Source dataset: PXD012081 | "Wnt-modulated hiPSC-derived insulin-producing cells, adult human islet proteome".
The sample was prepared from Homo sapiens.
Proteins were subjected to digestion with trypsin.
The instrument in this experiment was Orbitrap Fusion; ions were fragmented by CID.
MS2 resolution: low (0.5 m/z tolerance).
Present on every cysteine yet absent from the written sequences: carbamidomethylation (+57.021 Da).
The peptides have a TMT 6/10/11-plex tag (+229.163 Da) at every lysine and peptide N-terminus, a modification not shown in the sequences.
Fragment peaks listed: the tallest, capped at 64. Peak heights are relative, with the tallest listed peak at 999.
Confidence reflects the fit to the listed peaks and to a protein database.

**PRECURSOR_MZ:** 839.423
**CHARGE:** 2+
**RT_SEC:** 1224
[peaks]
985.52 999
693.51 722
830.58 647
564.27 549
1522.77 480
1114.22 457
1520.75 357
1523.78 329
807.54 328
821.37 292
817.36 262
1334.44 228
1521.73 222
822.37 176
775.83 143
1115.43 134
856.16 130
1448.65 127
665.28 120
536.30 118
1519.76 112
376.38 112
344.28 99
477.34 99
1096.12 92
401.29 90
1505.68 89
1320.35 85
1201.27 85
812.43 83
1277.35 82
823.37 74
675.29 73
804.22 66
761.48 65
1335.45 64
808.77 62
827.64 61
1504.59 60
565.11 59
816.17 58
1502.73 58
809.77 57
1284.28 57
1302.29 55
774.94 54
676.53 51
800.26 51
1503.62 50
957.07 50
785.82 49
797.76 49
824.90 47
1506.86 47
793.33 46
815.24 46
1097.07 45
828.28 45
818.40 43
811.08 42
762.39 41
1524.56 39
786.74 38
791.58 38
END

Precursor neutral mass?
1676.831 Da, i.e. (m/z − 1.00728) × 2.

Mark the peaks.
y1: 376.38
y2: 477.34
y6: 985.52
y8: 1277.35
y9: 1334.44
b1: 344.28
b2: 401.29
b5: 856.16
b8: 1201.27
a3: 536.30
a4: 665.28
y3 or b3: 564.27
y4 or b4: 693.51
y7 or b7: 1114.22
parent-H2O^2+: 830.58
y9 13C: 1335.45

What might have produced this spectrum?
NGYEYEESTK [99%]

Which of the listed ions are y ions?
y1, y2, y6, y8 and y9.